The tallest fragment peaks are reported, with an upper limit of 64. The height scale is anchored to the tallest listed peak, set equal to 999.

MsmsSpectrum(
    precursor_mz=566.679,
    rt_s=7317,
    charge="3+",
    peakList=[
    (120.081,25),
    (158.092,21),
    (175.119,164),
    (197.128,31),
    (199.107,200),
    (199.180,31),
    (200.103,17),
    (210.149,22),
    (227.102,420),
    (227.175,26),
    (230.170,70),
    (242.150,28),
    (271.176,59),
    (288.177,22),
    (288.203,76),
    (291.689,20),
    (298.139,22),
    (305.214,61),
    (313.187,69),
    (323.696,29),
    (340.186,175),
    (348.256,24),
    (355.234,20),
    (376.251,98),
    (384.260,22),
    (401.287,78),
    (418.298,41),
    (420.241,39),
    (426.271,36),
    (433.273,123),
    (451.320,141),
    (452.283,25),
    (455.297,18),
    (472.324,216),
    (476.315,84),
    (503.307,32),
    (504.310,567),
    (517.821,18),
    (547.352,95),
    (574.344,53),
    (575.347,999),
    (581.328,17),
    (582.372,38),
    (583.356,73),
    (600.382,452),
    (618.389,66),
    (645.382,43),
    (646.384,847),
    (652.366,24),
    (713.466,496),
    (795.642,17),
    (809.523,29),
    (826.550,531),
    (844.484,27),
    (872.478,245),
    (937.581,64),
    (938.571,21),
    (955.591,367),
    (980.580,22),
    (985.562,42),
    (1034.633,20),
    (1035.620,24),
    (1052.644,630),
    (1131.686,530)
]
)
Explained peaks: {"y1 +R": 175.119, "y2 +L": 288.203, "y3 +L": 401.287, "y4 +A": 472.324, "y5 +Q": 600.382, "y6 +L": 713.466, "y7 +L": 826.550, "y8 +E": 955.591, "y9 +P": 1052.644, "b1 +[+304.2071]-A": 376.251, "b2 +G": 433.273, "b3 +A": 504.310, "b4 +A": 575.347, "b5 +A": 646.384, "b7 +PE": 872.478, "b8 +L": 985.562, "y1-NH3": 158.092, "y2-NH3": 271.176, "y3-NH3": 384.260, "y4-NH3": 455.297, "y5-NH3": 583.356, "y7-NH3": 809.523, "y8-H2O": 937.581, "y8-NH3": 938.571, "y9-H2O": 1034.633, "y9-NH3": 1035.620, "y9-H2O(2+)": 517.821, "a1": 348.256, "a3": 476.315, "a4": 547.352, "a5": 618.389, "a7": 844.484, "int(PE-CO)": 199.107, "int(LL-CO)": 199.180, "int(QA)": 200.103, "int(PE)": 227.102, "int(LL)": 227.175, "int(LQ)": 242.150, "int(APE)": 298.139, "int(LQA)": 313.187, "int(PEL)": 340.186, "int(LLQ)": 355.234, "int(LLQA)": 426.271, "int(PELLQ)": 581.328, "int(PELLQA)": 652.366, "intact tag": 305.214}
Putative peptide: [+304.2071]-AGAAAPELLQALLR (0.99)
Matched intensity: 87%
Bonds covered: 13 of 13
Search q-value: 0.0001
Protein match: Nuclear factor NF-kappa-B p100 subunit (Nfkb2, Q9WTK5)
Protein positions: 570-583
Precursor neutral mass: 1697.015 Da

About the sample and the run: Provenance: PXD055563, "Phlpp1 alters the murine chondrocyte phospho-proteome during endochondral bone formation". Sample: Mus musculus. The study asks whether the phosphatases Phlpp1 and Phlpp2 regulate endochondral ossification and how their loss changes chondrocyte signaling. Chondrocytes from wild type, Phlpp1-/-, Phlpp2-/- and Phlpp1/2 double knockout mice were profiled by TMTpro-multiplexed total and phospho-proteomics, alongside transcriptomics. Sample conditions: material: chondrocytes; extract: total protein (unenriched); fraction: 04. Digestion: trypsin. Data were collected on Orbitrap Fusion Lumos.